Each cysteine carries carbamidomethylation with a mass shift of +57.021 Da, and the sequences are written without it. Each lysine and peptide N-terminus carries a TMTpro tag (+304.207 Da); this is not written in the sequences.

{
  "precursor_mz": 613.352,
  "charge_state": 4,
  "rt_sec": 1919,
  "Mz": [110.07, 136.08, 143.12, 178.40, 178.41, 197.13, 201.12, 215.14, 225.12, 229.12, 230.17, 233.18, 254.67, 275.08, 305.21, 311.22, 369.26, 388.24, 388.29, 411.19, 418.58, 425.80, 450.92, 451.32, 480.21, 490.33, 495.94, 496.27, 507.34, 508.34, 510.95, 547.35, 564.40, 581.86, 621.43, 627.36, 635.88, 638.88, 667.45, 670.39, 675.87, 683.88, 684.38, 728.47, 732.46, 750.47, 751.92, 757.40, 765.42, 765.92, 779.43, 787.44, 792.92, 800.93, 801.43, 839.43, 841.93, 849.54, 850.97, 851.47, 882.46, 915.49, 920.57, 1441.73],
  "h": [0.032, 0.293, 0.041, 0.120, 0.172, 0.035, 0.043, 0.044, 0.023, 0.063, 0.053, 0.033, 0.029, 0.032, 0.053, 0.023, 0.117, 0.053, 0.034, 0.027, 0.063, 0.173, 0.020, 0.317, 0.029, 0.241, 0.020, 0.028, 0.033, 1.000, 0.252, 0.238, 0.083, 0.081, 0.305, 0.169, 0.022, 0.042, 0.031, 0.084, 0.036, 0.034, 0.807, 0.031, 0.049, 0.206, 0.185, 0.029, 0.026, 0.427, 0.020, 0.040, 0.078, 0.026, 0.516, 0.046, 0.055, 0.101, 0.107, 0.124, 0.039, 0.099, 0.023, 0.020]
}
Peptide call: KIENCNYAVELGK (confidence 50%); alternatively KLENCNYAVELGK (confidence 50%)
Measured neutral mass: 2449.379 Da
Ion assignments for the first candidate:
508.34 → y_2
684.38 → b_6^2+
801.43 → b_8^2+
765.92 → b_7^2+
451.32 → y_1
621.43 → y_3
136.08 → immonium Y
490.33 → b_3^2+
547.35 → b_4^2+
750.47 → y_4
425.80 → b_2^2+
627.36 → b_5^2+
851.47 → b_9^2+ iso1
369.26 → b_1^2+
850.97 → b_9^2+
849.54 → y_5
915.49 → b_10^2+
792.92 → b_8-17^2+
229.12 → internal VE
305.21 → intact tag
732.46 → y_4-18
201.12 → internal VE-28
675.87 → b_6-17^2+
275.08 → internal NC
757.40 → b_7-17^2+
254.67 → y_2^2+
311.22 → y_3^2+
920.57 → y_6

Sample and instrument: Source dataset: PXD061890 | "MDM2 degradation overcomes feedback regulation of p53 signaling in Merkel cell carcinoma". Sample source (organism): Homo sapiens. Peptides were generated by digestion with trypsin. Precursors were fragmented using HCD; instrument: Orbitrap Fusion Lumos.